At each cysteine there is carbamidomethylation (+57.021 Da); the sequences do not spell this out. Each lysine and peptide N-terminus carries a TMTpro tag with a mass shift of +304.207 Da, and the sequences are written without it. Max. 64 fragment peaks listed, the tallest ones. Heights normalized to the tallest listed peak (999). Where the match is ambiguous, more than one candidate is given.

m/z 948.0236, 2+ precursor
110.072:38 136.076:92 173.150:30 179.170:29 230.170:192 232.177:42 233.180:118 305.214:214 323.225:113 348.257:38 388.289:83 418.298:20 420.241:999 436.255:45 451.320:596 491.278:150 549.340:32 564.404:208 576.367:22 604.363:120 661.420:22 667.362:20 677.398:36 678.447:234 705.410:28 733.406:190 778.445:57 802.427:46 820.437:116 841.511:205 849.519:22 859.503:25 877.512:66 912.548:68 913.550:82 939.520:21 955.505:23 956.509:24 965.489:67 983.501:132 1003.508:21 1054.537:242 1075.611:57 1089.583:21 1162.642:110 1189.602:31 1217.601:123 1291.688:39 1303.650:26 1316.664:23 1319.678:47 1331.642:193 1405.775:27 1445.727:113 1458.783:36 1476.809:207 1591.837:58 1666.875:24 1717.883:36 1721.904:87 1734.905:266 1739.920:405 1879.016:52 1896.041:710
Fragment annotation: y1 = 451.320, y2 = 564.404, y3 = 678.447, y4 = 841.511, y5 = 912.548, y6 = 1075.611, y7 = 1162.642, y8 = 1291.688, b1 = 420.241, b2 = 491.278, b3 = 604.363, b4 = 733.406, b5 = 820.437, b6 = 983.501, b7 = 1054.537, b8 = 1217.601, b9 = 1331.642, y3-NH3 = 661.420, y10-NH3 = 1458.783, b5-H2O = 802.427, b6-H2O = 965.489, a3 = 576.367, a4 = 705.410, a6 = 955.505, a8 = 1189.602, a9 = 1303.650, immonium Y = 136.076, cleaved tag = 305.214, a6 13C = 956.509
Best match: N(deam)ALESYAYNIK, probability 99%
PTMs: deamidation on N1 | Formula: C74[13C]14H137N15[15N]4O26 | Monoisotopic mass: 1894.0333 Da | Precursor error: -0.4 ppm | Intensity explained: 58% | Bonds covered: 10 of 10 | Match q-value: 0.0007 | From protein: Heat shock-related 70 kDa protein 2 (HSPA2, A0A9F2WGJ4) | Position in protein: 543-553 | Taxon: Python bivittatus | Precursor neutral mass: 1894.033 Da

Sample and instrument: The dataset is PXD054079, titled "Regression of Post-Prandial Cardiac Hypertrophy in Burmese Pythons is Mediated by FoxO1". The sample was taken from Python bivittatus. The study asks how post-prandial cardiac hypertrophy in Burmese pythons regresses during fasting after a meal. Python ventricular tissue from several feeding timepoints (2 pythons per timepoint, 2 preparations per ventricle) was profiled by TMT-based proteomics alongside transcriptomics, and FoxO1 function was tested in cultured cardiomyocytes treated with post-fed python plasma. Sample details: material: heart ventricle tissue; mixed: pooled feeding timepoints (TMT multiplex). Cleavage enzyme: trypsin. Analysis was carried out on Q Exactive HF-X. Peaks come from MaxQuant's processed lists, in which most multiply charged fragments are given as 1+.